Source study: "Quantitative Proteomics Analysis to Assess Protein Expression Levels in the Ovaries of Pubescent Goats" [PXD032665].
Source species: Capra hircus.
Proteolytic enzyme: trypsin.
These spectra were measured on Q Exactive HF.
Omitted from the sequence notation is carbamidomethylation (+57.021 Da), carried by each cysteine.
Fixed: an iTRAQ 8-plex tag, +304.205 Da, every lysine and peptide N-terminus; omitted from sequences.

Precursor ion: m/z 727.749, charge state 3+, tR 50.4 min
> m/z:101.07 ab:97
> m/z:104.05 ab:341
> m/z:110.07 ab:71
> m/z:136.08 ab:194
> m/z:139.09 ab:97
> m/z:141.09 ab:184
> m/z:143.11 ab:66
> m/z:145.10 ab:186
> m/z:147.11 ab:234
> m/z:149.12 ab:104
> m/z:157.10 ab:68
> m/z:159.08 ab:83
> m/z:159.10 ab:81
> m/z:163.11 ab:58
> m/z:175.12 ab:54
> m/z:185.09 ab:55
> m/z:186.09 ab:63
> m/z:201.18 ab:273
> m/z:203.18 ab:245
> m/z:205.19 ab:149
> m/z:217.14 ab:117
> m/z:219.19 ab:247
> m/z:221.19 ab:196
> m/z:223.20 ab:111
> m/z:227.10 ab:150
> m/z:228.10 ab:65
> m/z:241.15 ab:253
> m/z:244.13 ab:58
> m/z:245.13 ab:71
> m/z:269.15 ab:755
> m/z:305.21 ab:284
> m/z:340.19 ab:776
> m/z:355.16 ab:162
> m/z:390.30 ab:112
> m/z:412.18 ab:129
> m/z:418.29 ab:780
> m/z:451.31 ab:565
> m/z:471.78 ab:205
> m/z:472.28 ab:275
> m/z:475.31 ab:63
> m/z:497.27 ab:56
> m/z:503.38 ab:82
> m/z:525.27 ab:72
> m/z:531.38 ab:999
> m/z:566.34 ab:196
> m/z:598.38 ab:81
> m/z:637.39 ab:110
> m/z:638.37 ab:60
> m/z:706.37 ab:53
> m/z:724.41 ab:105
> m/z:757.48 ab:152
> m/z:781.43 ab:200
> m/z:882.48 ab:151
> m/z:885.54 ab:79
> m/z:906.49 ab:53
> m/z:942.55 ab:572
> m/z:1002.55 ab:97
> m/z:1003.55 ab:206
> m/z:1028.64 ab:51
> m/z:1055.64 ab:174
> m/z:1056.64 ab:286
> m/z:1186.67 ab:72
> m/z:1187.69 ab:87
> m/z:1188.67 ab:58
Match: ILPEQGLMLTGSADK
Confidence: high, 99%
Runners-up: none found
Molecular formula: C82[13C]14H165N23[15N]2O29S | Theoretical neutral mass: 2180.2336 Da | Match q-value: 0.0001 | Stretches of unproven order: P3-E4
Explained peaks:
  101.07 imm Q
  104.05 imm M
  340.19 int. LPE
  355.16 int. PEQ
  390.30 a1
  412.18 int. PEQG
  418.29 b1
  451.31 y1
  503.38 a2
  525.27 int. PEQGL
  531.38 b2
  566.34 y2
  637.39 y3
  724.41 y4
  757.48 b4
  781.43 y5
  882.48 y6
  885.54 b5
  942.55 b6
  1055.64 b7
  1186.67 b8